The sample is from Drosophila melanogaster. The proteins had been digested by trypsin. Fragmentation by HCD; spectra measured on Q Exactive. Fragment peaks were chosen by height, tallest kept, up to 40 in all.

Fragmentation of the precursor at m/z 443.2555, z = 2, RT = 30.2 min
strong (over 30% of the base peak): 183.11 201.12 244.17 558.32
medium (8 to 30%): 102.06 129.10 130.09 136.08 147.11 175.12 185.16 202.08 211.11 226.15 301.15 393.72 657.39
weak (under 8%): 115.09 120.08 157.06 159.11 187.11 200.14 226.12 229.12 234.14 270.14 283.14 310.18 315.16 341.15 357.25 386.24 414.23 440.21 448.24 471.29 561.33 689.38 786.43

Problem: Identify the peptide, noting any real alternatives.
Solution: VPQDVLSK 99%

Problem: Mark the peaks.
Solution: y1 (147.11), y2 (234.14), y5 (561.33), y6 (689.38), y7 (786.43), y7++ (393.72), b4 (440.21), y1-H2O (129.10), y1-NH3 (130.09)